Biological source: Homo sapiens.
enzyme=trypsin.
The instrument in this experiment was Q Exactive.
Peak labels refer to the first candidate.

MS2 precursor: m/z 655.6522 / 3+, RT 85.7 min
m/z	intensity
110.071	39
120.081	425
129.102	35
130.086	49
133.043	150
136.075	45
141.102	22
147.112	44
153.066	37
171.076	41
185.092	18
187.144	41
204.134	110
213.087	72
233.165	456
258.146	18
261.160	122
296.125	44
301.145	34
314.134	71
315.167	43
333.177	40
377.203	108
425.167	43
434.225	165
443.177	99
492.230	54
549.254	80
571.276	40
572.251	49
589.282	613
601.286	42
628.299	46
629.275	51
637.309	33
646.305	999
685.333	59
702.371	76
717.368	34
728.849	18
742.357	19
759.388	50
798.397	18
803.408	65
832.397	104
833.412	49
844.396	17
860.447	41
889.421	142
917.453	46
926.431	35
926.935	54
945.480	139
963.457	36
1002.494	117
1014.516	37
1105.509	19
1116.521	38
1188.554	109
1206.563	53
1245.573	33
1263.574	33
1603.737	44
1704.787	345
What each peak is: y_1 +K at 147.112 | y_2 +E(cam) at 333.177 | y_3 +T at 434.225 | y_4 +D at 549.254 | y_5 +P at 646.305 | y_6 +L at 759.388 | y_7 +T at 860.447 | y_12²⁺ at 728.849 | y_13 +F at 1603.737 | y_14 +T at 1704.787 | y_15²⁺ +F at 926.431 | b_2 +LF at 261.160 | b_6 at 717.368 | b_7 +D at 832.397 | b_8 +I at 945.480 | b_9 +C(cam) at 1105.509 | b_10 +T at 1206.563 | y_1-H2O at 129.102 | y_1-NH3 at 130.086 | y_2-H2O at 315.167 | y_5-H2O at 628.299 | y_5-NH3 at 629.275 | y_6-NH3 at 742.357 | y_9-NH3 at 1116.521 | y_14-NH3²⁺ at 844.396 | b_10-H2O at 1188.554 | a_2 at 233.165 | internal PD-CO at 185.092 | internal PD at 213.087 | internal PDT-H2O at 296.125 | internal PDT at 314.134 | imm H at 110.071 | imm F at 120.081 | imm C(cam) at 133.043 | y_15²⁺ isotope at 926.935
Matches:
- LFTFHADIC(cam)TLPDTE(cam)K (0.75)
Precursor neutral mass: 1963.935 Da